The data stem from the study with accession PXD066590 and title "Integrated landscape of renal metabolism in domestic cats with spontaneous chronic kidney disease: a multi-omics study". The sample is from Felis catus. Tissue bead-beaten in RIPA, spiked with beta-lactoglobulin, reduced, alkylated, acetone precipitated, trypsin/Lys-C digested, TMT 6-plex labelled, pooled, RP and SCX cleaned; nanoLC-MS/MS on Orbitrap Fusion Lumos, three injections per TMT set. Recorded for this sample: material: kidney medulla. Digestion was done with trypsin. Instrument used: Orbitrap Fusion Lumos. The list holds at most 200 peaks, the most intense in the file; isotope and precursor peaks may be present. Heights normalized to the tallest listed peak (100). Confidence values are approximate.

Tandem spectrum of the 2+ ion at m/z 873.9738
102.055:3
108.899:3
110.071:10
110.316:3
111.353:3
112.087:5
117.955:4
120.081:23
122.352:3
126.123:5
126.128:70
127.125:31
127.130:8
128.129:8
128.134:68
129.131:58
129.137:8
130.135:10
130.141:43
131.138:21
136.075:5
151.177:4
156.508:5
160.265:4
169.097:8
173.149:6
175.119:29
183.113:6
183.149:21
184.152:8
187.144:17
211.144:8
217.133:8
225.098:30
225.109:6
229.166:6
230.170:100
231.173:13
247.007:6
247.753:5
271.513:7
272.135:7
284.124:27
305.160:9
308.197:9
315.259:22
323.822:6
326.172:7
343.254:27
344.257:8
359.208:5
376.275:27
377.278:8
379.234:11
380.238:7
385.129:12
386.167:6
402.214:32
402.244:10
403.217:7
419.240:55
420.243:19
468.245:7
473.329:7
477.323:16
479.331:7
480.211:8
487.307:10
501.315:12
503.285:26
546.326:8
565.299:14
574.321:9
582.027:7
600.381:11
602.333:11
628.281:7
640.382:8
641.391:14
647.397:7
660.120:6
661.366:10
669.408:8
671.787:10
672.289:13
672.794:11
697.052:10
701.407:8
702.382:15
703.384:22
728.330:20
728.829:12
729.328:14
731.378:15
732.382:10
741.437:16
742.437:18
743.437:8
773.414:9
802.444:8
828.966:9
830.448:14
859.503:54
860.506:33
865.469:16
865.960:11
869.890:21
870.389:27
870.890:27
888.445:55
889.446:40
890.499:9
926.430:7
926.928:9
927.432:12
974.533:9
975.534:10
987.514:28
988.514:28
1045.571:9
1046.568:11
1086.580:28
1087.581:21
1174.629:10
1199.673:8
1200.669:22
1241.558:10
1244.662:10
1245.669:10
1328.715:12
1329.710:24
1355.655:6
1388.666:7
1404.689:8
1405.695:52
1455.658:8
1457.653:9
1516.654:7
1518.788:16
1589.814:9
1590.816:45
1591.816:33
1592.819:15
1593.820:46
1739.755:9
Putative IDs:
#1 (+229.16)-LC(+57.02)AQADVVLEPFR (confidence 99%)
Mods: a TMT 6/10/11-plex tag on the N-terminus and carbamidomethylation on C2
Elemental formula: C75[13C]4H128N19[15N]O22S
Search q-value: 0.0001
Organism: Felis catus
Precursor neutral mass: 1745.933 Da
Stretches of unproven order: P11-F12
Matched peaks: immonium E at 102.06; immonium R-NH3 at 112.09; immonium F at 120.08; reporter ion at 126.12; reporter ion at 126.13; reporter ion at 127.13; reporter ion at 127.13; reporter ion at 128.13; reporter ion at 128.13; reporter ion at 129.13; reporter ion at 129.14; reporter ion at 130.14; reporter ion at 130.14; reporter ion at 131.14; y1 at 175.12; whole tag at 230.17; whole tag isotope at 231.17; y2-NH3 at 305.16; a1 at 315.26; b1 at 343.25; b1 isotope at 344.26; int. AQAD at 386.17; y3-NH3 at 402.21; y3-NH3 isotope at 403.22; y3 at 419.24; y3 isotope at 420.24; b2 at 503.29; a3 at 546.33; b3 at 574.32; y5 at 661.37; b4 at 702.38; b5 at 773.41; y7 at 859.50; y7 isotope at 860.51; p-NH3++ at 865.47; b6 at 888.45; b6 isotope at 889.45; y8 at 974.53; y8 isotope at 975.53; b7 at 987.51; b7 isotope at 988.51; y9 at 1045.57; y9 isotope at 1046.57; b8 at 1086.58; b8 isotope at 1087.58; b9 at 1199.67; y11 at 1244.66; y11 isotope at 1245.67; b10 at 1328.72; y12 at 1404.69